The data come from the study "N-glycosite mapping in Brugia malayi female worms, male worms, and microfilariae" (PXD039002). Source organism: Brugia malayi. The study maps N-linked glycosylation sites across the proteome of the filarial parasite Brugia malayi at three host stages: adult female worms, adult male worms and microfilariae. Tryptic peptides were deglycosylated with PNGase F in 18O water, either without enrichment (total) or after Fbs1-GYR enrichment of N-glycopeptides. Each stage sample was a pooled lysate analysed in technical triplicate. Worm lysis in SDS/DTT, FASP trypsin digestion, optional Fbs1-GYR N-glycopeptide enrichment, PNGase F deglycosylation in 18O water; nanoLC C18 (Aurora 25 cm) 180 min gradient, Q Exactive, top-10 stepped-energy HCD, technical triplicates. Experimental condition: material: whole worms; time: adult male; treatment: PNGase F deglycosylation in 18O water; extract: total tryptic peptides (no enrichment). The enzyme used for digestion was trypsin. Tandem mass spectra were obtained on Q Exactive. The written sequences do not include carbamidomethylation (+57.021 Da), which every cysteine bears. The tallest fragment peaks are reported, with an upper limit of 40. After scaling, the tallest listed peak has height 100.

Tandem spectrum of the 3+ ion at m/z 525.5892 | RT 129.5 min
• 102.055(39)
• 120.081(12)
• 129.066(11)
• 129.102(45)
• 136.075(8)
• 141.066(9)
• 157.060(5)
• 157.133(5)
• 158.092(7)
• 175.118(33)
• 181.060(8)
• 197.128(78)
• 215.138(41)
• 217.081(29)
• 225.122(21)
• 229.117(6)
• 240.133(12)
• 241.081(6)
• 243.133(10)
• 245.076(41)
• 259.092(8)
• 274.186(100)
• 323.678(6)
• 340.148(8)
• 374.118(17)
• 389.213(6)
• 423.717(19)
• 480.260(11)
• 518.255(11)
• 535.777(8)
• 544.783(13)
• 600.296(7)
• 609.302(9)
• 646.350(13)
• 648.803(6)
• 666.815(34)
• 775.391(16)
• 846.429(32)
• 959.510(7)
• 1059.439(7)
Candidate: ELDEEIAEKEDVR
Est. probability: 99%
Next best: none found
Modified residues: none | Theoretical neutral mass: 1573.7471 Da | Error: -0.9 ppm | Intensity explained: 73% | Cleavages seen: 11 of 12 | Measured neutral mass: 1573.746 Da | Order taken from the database: E1-L2
Ions assigned:
• 102.055(39) <a1>
• 120.081(12) <none>
• 129.066(11) <none>
• 129.102(45) <none>
• 136.075(8) <none>
• 141.066(9) <none>
• 157.060(5) <none>
• 157.133(5) <none>
• 158.092(7) <y1-NH3>
• 175.118(33) <y1>
• 181.060(8) <none>
• 197.128(78) <none>
• 215.138(41) <a2>
• 217.081(29) <int. DE-CO>
• 225.122(21) <b2-H2O>
• 229.117(6) <int. LD>
• 240.133(12) <none>
• 241.081(6) <int. EE-H2O>
• 243.133(10) <b2>
• 245.076(41) <int. DE>
• 259.092(8) <int. EE>
• 274.186(100) <y2>
• 323.678(6) <y5(2+)>
• 340.148(8) <b3-H2O>
• 374.118(17) <int. DEE>
• 389.213(6) <y3>
• 423.717(19) <y7(2+)>
• 480.260(11) <y8(2+)>
• 518.255(11) <y4>
• 535.777(8) <y9-H2O(2+)>
• 544.783(13) <y9(2+)>
• 600.296(7) <y10-H2O(2+)>
• 609.302(9) <y10(2+)>
• 646.350(13) <y5>
• 648.803(6) <none>
• 666.815(34) <y11(2+)>
• 775.391(16) <y6>
• 846.429(32) <y7>
• 959.510(7) <y8>
• 1059.439(7) <none>